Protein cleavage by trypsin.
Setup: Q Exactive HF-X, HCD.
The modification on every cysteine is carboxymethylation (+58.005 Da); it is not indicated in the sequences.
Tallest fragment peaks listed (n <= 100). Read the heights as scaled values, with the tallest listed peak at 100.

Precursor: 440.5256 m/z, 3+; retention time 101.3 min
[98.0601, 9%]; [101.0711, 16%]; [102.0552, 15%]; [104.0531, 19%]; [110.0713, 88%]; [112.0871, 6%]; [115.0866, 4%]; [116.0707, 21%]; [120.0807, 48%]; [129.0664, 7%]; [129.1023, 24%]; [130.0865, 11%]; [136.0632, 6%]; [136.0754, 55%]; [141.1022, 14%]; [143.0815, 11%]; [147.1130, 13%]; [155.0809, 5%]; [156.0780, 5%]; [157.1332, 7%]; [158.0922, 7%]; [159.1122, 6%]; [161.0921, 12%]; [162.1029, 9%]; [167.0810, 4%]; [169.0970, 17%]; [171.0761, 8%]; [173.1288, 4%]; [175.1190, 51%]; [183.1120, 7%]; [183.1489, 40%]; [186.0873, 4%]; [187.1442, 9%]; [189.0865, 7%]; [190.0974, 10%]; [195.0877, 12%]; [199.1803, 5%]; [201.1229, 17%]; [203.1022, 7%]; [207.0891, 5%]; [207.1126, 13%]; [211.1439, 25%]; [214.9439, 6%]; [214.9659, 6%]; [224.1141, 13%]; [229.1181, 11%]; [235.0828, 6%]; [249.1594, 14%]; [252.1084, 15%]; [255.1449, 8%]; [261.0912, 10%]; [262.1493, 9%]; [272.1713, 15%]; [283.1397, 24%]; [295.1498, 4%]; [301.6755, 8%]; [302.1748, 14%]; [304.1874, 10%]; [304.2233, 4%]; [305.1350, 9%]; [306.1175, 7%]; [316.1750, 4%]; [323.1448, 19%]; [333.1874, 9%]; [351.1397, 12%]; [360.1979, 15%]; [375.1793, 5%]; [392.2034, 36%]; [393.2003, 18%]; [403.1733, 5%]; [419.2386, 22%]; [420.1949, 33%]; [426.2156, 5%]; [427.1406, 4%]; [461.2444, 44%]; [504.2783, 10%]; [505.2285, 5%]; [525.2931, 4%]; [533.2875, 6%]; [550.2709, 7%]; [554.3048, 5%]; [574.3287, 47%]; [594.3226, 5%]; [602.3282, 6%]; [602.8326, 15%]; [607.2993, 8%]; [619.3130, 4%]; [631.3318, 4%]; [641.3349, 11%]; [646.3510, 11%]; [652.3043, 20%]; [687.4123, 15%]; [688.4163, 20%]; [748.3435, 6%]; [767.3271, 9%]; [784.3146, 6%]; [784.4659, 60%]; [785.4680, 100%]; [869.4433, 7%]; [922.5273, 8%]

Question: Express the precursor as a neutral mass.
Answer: Evaluating 3 × (m/z − 1.00728) gives 1318.555 Da.

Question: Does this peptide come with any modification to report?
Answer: None.

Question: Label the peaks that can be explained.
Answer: 175.1190 is y1; 272.1713 is y2; 419.2386 is y3; 550.2709 is y4; 607.2993 is y5; 129.0664 is b2; 427.1406 is b4; 158.0922 is y1-NH3; 255.1449 is y2-NH3; 101.0711 is a2; 323.1448 is internal HGQ; 104.0531 is immonium M; 110.0713 is immonium H; 112.0871 is immonium R-NH3; 120.0807 is immonium F

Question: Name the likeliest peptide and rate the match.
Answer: GACHGQTGMFPR
ID confidence: 99%
Probable second peptide in the scan: LPANHPLLTGQR/3 at m/z 439.59, with 211.1439 is b2; 360.1979 is y3; 461.2444 is y4; 574.3287 is y5; 687.4123 is y6; 784.4659 is y7